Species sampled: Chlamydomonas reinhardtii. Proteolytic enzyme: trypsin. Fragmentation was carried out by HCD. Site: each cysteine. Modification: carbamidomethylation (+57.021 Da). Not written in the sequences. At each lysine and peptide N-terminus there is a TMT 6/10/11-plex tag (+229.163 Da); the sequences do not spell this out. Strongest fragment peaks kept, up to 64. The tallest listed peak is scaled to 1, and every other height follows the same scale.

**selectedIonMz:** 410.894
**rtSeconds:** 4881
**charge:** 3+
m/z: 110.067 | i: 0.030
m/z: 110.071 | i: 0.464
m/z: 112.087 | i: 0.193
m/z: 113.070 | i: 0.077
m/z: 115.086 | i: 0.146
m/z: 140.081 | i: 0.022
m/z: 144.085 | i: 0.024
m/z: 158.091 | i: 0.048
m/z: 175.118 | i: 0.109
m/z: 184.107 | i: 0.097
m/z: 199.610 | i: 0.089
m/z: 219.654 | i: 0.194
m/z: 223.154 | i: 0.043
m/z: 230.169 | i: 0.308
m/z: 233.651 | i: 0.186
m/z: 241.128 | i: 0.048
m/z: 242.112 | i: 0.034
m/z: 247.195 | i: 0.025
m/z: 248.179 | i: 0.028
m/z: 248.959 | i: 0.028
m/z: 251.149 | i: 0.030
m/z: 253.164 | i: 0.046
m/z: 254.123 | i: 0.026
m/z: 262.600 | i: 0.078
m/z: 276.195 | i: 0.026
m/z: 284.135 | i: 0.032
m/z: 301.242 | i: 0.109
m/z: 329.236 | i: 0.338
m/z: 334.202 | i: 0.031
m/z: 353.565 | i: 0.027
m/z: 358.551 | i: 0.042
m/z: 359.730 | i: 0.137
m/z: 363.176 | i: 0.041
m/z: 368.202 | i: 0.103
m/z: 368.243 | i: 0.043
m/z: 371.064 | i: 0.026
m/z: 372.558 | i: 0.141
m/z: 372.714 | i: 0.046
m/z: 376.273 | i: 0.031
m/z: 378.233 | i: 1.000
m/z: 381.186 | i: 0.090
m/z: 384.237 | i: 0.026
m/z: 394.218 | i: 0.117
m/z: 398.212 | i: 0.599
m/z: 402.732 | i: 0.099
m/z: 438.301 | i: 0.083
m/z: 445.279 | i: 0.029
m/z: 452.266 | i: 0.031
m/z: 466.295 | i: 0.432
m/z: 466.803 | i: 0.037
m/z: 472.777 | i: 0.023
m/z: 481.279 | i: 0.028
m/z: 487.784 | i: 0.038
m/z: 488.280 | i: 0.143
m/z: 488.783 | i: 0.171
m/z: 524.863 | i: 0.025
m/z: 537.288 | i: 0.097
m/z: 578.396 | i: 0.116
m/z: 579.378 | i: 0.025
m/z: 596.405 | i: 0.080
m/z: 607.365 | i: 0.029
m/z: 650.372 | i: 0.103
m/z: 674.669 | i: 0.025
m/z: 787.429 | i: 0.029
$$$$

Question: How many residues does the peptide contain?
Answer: Residue count: 8.

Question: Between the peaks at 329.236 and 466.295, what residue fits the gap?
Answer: Gap 137.059: histidine (H), residue mass 137.059.

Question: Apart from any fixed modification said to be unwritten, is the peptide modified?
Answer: Yes, the peptide carries phosphorylation on S7.

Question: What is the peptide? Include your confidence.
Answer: VHLRPGS(+79.97)R, probability 99%

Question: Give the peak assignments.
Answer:
110.071	Imm-H
112.087	Imm-R-NH3
158.091	y1-NH3
175.118	y1
199.610	y4-H3PO4 2+
223.154	int HL-CO
230.169	cleaved tag
233.651	b2 2+
251.149	int HL
301.242	a1
329.236	b1
334.202	y6-H3PO4 2+
359.730	b4-NH3 2+
368.243	b4 2+
378.233	prec-H3PO4 3+
398.212	y4-H3PO4
402.732	y7-H3PO4 2+
438.301	a2
445.279	b6 2+
466.295	b2
579.378	b3